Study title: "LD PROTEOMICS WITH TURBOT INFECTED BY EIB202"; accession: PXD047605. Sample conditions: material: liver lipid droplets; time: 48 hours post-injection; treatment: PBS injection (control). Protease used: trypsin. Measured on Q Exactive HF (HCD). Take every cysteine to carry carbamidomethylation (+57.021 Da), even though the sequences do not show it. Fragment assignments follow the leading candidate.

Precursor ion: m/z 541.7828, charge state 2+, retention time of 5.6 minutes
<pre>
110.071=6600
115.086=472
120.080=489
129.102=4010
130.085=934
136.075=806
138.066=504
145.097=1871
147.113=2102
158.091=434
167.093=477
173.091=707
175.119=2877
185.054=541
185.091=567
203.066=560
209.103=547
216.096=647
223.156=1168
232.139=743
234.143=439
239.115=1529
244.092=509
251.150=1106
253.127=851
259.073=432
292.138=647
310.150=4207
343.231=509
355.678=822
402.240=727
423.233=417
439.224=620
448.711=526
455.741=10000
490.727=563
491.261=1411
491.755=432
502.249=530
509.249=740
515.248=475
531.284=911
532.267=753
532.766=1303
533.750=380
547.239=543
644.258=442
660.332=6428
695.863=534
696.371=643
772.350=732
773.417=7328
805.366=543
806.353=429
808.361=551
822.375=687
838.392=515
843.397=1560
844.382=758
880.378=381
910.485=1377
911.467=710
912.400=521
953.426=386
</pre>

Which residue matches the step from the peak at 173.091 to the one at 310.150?
With a residue mass of 137.059, histidine (H) matches the gap of 137.059.

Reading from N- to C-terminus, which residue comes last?
That is arginine (R).

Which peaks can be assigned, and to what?
175.119 y1+; 402.240 y3+; 531.284 y4+; 660.332 y5+; 773.417 y6+; 910.485 y7+; 455.741 y7++; 491.261 y8++; 173.091 b2+; 310.150 b3+; 423.233 b4+; 158.091 y1-NH3+; 292.138 b3-H2O+; 145.097 a2+; 209.103 internal AH; 223.156 internal HL-CO; 251.150 internal HL; 110.071 imm(H)

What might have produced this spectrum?
TAHLEEQVR, 99%